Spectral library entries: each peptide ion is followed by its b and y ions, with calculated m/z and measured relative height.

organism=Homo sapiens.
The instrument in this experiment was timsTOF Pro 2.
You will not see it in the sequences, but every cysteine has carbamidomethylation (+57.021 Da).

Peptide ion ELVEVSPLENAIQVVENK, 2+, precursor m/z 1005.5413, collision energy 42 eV
243.134 65 b2
261.156 42 y2
390.198 63 y3
471.245 100 b4
489.267 66 y4
570.313 83 b5
588.335 42 y5
657.345 80 b6
716.394 85 y6
754.398 33 b7
829.478 32 y7
867.482 36 b8
900.515 18 y8
996.525 67 b9
1014.558 48 y9
1143.600 44 y10
1256.684 45 y11
1294.689 32 b12
1353.737 41 y12
1422.747 25 b13
1440.769 32 y13

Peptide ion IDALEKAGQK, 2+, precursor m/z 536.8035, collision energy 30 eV
229.118 27 b2
300.155 66 b3
403.230 47 y4
531.325 39 y5
542.282 21 b5
660.367 66 y6
773.452 100 y7
798.436 80 b8
844.489 56 y8
959.516 49 y9

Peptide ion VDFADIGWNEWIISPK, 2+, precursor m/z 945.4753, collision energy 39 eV
244.166 9 y2
331.198 94 y3
362.171 61 b3
433.208 36 b4
444.282 54 y4
548.235 62 b5
661.319 100 b6
718.341 10 b7
743.445 72 y6
872.488 40 y7
904.420 40 b8
986.531 10 y8
1018.463 25 b9
1147.505 31 b10
1172.610 34 y9
1229.631 39 y10
1333.585 30 b11
1342.715 36 y11
1457.742 61 y12

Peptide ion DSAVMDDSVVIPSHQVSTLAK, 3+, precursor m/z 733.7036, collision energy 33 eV
274.103 29 b3
331.234 24 y3
373.172 33 b4
432.282 35 y4
504.212 20 b5
519.314 5 y5
534.296 33 y10++
590.838 22 y11++
618.382 21 y6
619.239 26 b6
640.372 23 y12++
689.906 41 y13++
733.422 41 y14++
734.266 20 b7
746.441 23 y7
790.936 56 y15++
821.298 19 b8
848.449 81 y16++
883.500 9 y8
913.969 100 y17++
920.367 19 b9
963.504 50 y18++
970.532 10 y9
999.022 32 y19++
1019.435 13 b10
1067.584 63 y10
1132.519 10 b11
1180.668 22 y11
1279.737 14 y12

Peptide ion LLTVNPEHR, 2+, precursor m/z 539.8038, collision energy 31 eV
227.175 8 b2
312.178 6 y2
328.223 15 b3
427.292 35 b4
538.273 18 y4
541.334 11 b5
652.316 100 y5
767.430 8 b7